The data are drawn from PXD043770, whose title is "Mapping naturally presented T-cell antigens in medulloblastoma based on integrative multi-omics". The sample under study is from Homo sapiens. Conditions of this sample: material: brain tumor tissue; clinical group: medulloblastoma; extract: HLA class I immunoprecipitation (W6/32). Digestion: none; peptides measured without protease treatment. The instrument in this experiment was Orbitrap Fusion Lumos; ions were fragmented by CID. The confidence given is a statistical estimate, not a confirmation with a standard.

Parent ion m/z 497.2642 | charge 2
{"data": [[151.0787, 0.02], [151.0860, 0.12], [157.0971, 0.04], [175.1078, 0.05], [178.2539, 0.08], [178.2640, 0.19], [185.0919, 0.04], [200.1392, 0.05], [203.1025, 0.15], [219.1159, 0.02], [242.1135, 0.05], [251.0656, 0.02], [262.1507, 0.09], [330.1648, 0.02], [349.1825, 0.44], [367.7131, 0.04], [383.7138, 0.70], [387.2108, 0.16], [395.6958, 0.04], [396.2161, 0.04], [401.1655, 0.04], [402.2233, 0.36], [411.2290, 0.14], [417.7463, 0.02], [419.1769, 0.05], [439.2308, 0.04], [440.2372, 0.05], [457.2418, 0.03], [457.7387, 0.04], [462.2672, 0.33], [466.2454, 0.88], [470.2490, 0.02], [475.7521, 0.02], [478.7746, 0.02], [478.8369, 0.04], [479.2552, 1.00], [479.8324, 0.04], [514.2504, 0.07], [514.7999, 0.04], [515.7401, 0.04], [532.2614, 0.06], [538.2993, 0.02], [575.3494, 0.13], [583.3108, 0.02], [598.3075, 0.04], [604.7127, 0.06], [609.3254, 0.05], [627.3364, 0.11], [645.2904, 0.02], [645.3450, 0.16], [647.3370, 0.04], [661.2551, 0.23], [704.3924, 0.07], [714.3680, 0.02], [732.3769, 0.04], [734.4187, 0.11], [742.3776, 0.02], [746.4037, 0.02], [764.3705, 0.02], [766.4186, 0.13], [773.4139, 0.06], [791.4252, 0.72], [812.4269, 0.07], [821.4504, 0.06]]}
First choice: TTSELLSSR
Probability: 0.99
Other possibilities: none close
Cleavages seen: 6 of 8 | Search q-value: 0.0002 | Order not shown by the fragments: S8-R9
Interpreted peaks: 175.1078 [a(2)]; 185.0919 [b(2)-H2O]; 203.1025 [b(2)]; 262.1507 [y(2)]; 330.1648 [int. SEL]; 349.1825 [y(3)]; 387.2108 [y(7)-H2O^2]; 396.2161 [y(7)^2]; 401.1655 [b(4)-H2O]; 419.1769 [b(4)]; 462.2672 [y(4)]; 514.2504 [b(5)-H2O]; 532.2614 [b(5)]; 575.3494 [y(5)]; 627.3364 [b(6)-H2O]; 645.3450 [b(6)]; 704.3924 [y(6)]; 714.3680 [b(7)-H2O]; 732.3769 [b(7)]; 773.4139 [y(7)-H2O]; 791.4252 [y(7)]